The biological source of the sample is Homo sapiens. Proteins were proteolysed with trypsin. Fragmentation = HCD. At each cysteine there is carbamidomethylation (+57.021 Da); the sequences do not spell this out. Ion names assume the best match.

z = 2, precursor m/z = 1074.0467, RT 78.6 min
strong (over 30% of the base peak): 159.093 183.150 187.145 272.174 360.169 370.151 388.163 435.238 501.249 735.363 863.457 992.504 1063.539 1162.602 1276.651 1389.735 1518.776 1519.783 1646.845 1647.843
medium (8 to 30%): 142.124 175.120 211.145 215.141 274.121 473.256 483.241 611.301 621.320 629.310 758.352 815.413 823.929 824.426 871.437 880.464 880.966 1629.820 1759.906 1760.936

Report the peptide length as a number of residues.
18 residues long.

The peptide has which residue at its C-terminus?
R = arginine.

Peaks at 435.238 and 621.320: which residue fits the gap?
Gap 186.082: tryptophan (W), residue mass 186.079.

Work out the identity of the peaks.
175.120: y1 +R; 272.174: y2 +P; 435.238: y3 +Y; 621.320: y4 +W; 735.363: y5 +N; 863.457: y6 +K; 992.504: y7 +E; 1063.539: y8 +A; 1162.602: y9 +V; 1276.651: y10 +N; 1389.735: y11 +I; 1518.776: y12 +E; 1646.845: y13 +Q; 823.929: y13^2; 1759.906: y14 +I; 880.464: y14^2; 388.163: b4; 501.249: b5 +I; 629.310: b6 +Q; 758.352: b7 +E; 871.437: b8 +I; 1629.820: y13-NH3; 815.413: y13-NH3^2; 370.151: b4-H2O; 483.241: b5-H2O; 611.301: b6-H2O; 360.169: a4; 473.256: a5; 274.121: int(SW); 159.093: immonium W; 824.426: y13^2 13C; 880.966: y14^2 13C; 1519.783: y12 13C; 1647.843: y13 13C

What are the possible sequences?
GGSWIQEINVAEKNWYPR
Est. probability: 0.99